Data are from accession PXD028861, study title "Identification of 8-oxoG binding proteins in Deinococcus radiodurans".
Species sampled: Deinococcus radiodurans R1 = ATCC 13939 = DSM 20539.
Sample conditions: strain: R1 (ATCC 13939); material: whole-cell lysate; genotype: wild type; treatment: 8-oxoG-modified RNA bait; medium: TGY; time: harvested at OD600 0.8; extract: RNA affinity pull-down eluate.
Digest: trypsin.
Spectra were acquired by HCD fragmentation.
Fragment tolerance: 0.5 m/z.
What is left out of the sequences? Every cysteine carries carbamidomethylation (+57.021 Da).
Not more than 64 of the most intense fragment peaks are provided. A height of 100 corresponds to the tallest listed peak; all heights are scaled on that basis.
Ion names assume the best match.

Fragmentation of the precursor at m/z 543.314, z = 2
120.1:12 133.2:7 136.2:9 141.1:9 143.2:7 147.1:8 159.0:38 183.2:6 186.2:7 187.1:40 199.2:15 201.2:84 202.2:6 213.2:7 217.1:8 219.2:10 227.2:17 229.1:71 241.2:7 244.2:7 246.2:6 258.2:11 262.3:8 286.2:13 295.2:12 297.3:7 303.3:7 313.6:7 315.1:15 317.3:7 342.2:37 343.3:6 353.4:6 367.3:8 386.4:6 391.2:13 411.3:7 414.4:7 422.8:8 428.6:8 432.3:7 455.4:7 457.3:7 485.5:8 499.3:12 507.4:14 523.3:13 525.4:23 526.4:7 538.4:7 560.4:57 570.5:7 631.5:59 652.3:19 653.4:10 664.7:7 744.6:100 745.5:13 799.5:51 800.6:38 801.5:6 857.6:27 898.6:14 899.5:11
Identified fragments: 147.1 y1, 246.2 y2, 317.3 y3, 432.3 y4, 560.4 y6, 631.5 y7, 744.6 y8, 857.6 y9, 229.1 b2, 342.2 b3, 455.4 b4, 414.4 y4-H2O, 201.2 a2, 745.5 y8 iso1
Ranking: {"DLILAGADAVK": "99%"}
Molecular formula: C48H84N12O16
Species: Deinococcus radiodurans
Residues whose order the peaks leave open: D1-L2, G6-A7